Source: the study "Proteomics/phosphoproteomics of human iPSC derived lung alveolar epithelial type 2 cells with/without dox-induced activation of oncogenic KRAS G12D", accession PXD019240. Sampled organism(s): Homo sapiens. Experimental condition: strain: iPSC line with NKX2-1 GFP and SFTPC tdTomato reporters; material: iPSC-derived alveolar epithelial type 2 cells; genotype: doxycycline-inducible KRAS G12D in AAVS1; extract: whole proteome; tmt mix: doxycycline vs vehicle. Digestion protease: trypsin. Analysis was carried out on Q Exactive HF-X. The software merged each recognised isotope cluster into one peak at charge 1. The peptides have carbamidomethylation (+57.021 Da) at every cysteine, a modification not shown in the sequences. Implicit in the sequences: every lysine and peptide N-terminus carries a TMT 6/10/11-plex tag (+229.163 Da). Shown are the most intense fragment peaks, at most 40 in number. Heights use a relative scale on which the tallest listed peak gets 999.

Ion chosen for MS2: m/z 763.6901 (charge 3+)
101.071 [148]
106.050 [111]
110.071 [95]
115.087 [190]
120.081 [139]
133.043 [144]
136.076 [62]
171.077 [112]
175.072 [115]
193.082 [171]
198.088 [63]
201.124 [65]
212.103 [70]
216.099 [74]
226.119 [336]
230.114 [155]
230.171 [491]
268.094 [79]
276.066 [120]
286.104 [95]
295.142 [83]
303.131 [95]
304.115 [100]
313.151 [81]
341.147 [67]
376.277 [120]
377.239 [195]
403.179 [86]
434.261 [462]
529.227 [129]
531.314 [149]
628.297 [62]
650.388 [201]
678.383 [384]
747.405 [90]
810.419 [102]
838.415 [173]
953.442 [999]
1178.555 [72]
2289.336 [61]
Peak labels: 101.071 immonium Q, 106.050 y1, 120.081 immonium F, 133.043 immonium C(cam), 175.072 y2-H2O, 193.082 y2, 198.088 internal QS-H2O, 201.124 internal IS, 212.103 internal TQ-H2O, 216.099 internal QS, 226.119 internal PQ, 230.114 internal TQ, 230.171 tag ion, 276.066 internal CD, 295.142 internal PQS-H2O, 303.131 y3-H2O, 304.115 y3-NH3, 313.151 internal PQS, 341.147 internal DPQ, 377.239 b1, 434.261 b2, 529.227 internal PQSTD, 531.314 b3, 628.297 internal PQSTDV, 650.388 a4, 678.383 b4, 810.419 a5, 838.415 b5, 953.442 b6, 1178.555 b8
Putative peptide: FGPFCDPQSTDVISSTQSS - very strong
PTMs: only the fixed ones
Formula: C95[13C]4H150N23[15N]O36S
Precursor error: +0.6 ppm
Share of listed intensity explained: 85%
Bonds covered: 9 of 18
From protein: Activating transcription factor 7-interacting protein 1 (ATF7IP, Q6VMQ6)